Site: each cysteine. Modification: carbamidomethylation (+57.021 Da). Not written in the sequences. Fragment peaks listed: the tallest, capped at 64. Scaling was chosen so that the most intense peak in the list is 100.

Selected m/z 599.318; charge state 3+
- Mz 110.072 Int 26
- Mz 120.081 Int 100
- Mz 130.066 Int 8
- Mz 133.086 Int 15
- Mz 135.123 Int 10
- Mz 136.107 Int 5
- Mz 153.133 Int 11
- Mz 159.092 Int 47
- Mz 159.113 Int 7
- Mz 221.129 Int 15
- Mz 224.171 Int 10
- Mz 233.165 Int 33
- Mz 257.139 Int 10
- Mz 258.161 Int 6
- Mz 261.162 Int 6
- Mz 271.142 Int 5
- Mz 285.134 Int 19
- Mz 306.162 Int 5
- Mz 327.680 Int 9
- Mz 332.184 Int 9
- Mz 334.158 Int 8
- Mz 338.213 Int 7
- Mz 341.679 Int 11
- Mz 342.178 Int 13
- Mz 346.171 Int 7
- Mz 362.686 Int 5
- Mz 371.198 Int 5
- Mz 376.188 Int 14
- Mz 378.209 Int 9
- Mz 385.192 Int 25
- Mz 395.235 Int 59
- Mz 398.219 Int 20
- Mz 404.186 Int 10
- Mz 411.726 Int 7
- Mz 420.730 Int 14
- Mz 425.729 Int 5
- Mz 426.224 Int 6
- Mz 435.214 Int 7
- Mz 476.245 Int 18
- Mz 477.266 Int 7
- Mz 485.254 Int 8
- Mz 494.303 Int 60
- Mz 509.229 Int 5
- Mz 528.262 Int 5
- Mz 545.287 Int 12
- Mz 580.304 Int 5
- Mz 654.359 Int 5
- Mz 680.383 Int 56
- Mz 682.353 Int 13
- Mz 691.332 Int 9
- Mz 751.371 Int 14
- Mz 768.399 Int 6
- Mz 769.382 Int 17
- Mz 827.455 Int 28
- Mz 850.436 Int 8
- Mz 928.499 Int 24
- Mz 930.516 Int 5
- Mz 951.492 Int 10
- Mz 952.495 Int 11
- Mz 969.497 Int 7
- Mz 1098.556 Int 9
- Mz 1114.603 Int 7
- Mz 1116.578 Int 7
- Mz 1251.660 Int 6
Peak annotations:
y(1) +K[Label:13C(6)]: 153.13
y(2) +A: 224.17
y(3) +N: 338.21
y(4) +G: 395.24
y(5) +V: 494.30
y(6) +W: 680.38
y(7) +F: 827.46
y(8) +T: 928.50
y(10) +SV: 1114.60
y(11) +H: 1251.66
y(13)²⁺ +HF: 768.40
b(2) +FL: 261.16
b(3) +H: 398.22
b(4) +F: 545.29
b(5) +H: 682.35
b(5)²⁺: 341.68
b(6) +S: 769.38
b(6)²⁺: 385.19
b(8) +VT: 969.50
b(8)²⁺: 485.25
b(9) +F: 1116.58
y(1)-H2O: 135.12
y(1)-NH3: 136.11
y(4)-NH3: 378.21
y(6)-NH3²⁺: 332.18
b(6)-H2O: 751.37
b(6)-H2O²⁺: 376.19
b(7)-H2O: 850.44
b(7)-H2O²⁺: 425.73
b(8)-H2O: 951.49
b(8)-H2O²⁺: 476.25
b(9)-H2O: 1098.56
a(2): 233.17
internal HF-CO: 257.14
internal VGN: 271.14
internal HF: 285.13
internal FW-CO: 306.16
internal FW: 334.16
internal VGNA: 342.18
internal HFHS: 509.23
imm. H: 110.07
imm. F: 120.08
imm. W: 159.09
b(8)-H2O isotope: 952.50
Top hit: FLHFHSVTFWVGNAK[Label:13C(6)]
Match confidence: high, 99%
Modifications: a heavy SILAC label on K15 | Chemical formula: C82[13C]6H120N22O19 | Theoretical neutral mass: 1794.9301 Da | Cleavages seen: 13 of 14 | Protein match: 4-hydroxyphenylpyruvate dioxygenase (Hpd, P49429) | Organism: Mus musculus | Neutral mass: 1794.932 Da

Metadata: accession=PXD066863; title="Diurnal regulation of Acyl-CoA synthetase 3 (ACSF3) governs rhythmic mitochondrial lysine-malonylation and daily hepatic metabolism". The sample under study is from Mus musculus. The sample: material: liver; genotype: Acsf3 knockdown (sh-Acsf3); time: 21 hour; extract: anti-malonyl-lysine antibody enrichment; spike-in: heavy SILAC liver reference mix. Enzyme: trypsin. Spectra were acquired by HCD fragmentation; the instrument was Orbitrap Exploris 480.